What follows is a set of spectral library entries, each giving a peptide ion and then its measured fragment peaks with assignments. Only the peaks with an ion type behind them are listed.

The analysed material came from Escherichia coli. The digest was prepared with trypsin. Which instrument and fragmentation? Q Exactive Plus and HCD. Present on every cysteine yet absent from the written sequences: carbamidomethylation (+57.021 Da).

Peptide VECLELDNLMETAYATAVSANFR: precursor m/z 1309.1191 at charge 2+
229.117 | 8 [b2]
389.148 | 19 [b3]
403.164 | 12 [internal ECL]
436.233 | 10 [y3]
502.236 | 5 [b4]
507.266 | 10 [y4]
594.300 | 100 [y5]
631.278 | 20 [b5]
693.369 | 27 [y6]
764.406 | 33 [y7]
865.451 | 48 [y8]
936.491 | 60 [y9]
1086.509 | 26 [b9]
1099.556 | 46 [y10]
1170.586 | 26 [y11]
1271.644 | 38 [y12]
1400.685 | 50 [y13]
1501.649 | 6 [b13-NH3]
1531.720 | 63 [y14]
1644.795 | 24 [y15]
1758.823 | 11 [y16]
1759.836 | 23 [y16 M+1]
1873.863 | 32 [y17]
1986.980 | 9 [y18]
Estimated confidence: almost certain, 99%

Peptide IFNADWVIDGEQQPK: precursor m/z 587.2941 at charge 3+
129.102 | 4 [y1-H2O]
159.091 | 20 [immonium W]
226.155 | 4 [y2-H2O]
233.164 | 23 [a2]
244.166 | 36 [y2]
261.159 | 6 [b2]
354.214 | 5 [y3-H2O]
355.197 | 11 [y3-NH3]
375.202 | 5 [b3]
430.156 | 4 [internal DGEQ]
448.185 | 5 [internal FNAD]
483.259 | 12 [y4-NH3]
487.193 | 6 [internal NADW]
500.283 | 17 [y4]
561.266 | 10 [b5]
629.329 | 5 [y5]
686.345 | 63 [y6]
719.352 | 5 [a6]
730.318 | 13 [b6-NH3]
747.344 | 25 [b6]
783.368 | 4 [y7-H2O]
801.374 | 100 [y7]
829.390 | 5 [b7-NH3]
846.416 | 17 [b7]
914.455 | 56 [y8]
1013.525 | 5 [y9]
Estimated confidence: almost certain, 99%

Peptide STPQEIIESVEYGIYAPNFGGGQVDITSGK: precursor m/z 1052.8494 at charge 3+
226.118 | 23 [internal PQ]
291.166 | 17 [y3]
334.176 | 12 [internal YGI]
355.160 | 30 [internal PQE]
359.172 | 14 [internal PNF]
392.213 | 48 [y4]
468.246 | 27 [internal PQEI]
505.297 | 16 [y5]
581.331 | 15 [internal PQEII]
620.322 | 25 [y6]
638.316 | 17 [b6-H2O]
656.327 | 19 [b6]
680.333 | 13 [y14-NH3++]
688.843 | 100 [y14++]
710.373 | 23 [internal PQEIIE]
719.388 | 6 [y7]
724.361 | 26 [y15++]
751.396 | 11 [b7-H2O]
769.405 | 13 [b7]
880.445 | 14 [b8-H2O]
898.453 | 15 [b8]
904.474 | 13 [y9]
961.489 | 25 [y10]
967.481 | 7 [b9-H2O]
985.476 | 14 [b9]
1018.513 | 70 [y11]
1066.533 | 11 [b10-H2O]
1165.580 | 40 [y12]
1213.589 | 12 [b11]
1279.627 | 15 [y13]
1358.659 | 22 [b12-H2O]
1415.676 | 6 [b13-H2O]
1433.675 | 15 [b13]
1447.711 | 35 [y15]
1610.777 | 24 [y16]
Estimated confidence: almost certain, 99%

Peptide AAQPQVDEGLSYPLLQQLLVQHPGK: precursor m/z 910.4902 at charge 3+
198.124 | 6 [internal QP-CO]
200.102 | 10 [internal AQ]
211.143 | 13 [internal PL]
226.119 | 80 [internal QP]
271.140 | 54 [b3]
301.187 | 100 [y3]
324.229 | 6 [internal PLL]
325.187 | 44 [internal PQV]
343.162 | 7 [internal QVD]
438.248 | 36 [y4]
440.216 | 33 [internal PQVD]
452.285 | 7 [internal PLLQ]
549.282 | 8 [y5-NH3]
566.306 | 31 [y5]
569.257 | 13 [internal PQVDE]
580.344 | 9 [internal PLLQQ]
595.318 | 14 [b6]
630.883 | 8 [y11++]
665.373 | 57 [y6]
735.941 | 32 [y13++]
778.460 | 37 [y7]
817.478 | 9 [y14++]
820.446 | 41 [y22+++]
860.989 | 25 [y15++]
891.539 | 35 [y8]
946.044 | 22 [y17++]
1019.595 | 29 [y9]
1068.077 | 28 [y19++]
1117.631 | 8 [y20++]
1130.626 | 9 [y10-NH3]
1147.659 | 36 [y10]
1230.177 | 64 [y22++]
1260.733 | 12 [y11]
1470.889 | 94 [y13]
1633.926 | 12 [y14]
1720.963 | 30 [y15]
1891.078 | 11 [y17]
Estimated confidence: almost certain, 99%